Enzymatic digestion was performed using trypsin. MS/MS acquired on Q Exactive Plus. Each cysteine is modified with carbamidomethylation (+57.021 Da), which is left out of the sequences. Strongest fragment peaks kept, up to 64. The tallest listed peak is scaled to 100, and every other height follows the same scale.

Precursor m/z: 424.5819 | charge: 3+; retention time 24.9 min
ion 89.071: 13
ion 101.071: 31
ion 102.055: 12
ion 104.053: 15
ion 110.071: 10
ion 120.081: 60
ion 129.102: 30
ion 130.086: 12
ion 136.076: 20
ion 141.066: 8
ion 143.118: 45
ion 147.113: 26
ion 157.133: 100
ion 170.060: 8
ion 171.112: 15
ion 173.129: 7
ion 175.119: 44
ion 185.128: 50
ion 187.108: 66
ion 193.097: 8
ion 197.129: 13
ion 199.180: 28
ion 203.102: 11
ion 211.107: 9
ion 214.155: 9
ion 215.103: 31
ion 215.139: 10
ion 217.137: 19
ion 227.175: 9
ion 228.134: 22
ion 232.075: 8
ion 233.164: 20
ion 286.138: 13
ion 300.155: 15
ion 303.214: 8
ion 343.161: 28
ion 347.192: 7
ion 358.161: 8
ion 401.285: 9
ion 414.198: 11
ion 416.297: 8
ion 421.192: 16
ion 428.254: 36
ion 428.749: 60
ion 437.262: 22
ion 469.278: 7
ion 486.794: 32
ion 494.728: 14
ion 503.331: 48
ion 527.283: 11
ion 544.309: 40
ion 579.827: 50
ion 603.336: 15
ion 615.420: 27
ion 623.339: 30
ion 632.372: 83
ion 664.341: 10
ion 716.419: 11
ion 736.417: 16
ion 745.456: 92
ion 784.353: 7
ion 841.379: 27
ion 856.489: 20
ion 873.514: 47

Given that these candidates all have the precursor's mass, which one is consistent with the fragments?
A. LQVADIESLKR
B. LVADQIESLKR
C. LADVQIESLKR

Option C.

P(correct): 99%
Marked peaks: imm(Q) (101.07) | imm(E) (102.06) | a2 (157.13) | y1 (175.12) | b2 (185.13) | internal DV-CO (187.11) | internal DV (215.10) | internal VQ (228.13) | internal ADV (286.14) | b3 (300.16) | y2 (303.21) | internal DVQ (343.16) | internal ADVQ (414.20) | y3 (416.30) | y7-H2O(2+) (428.25) | y7-NH3(2+) (428.75) | y7(2+) (437.26) | y8(2+) (486.79) | y4 (503.33) | b5 (527.28) | y9(2+) (544.31) | y10(2+) (579.83) | b6-NH3 (623.34) | y5 (632.37) | y6 (745.46) | y7-NH3 (856.49) | y7 (873.51)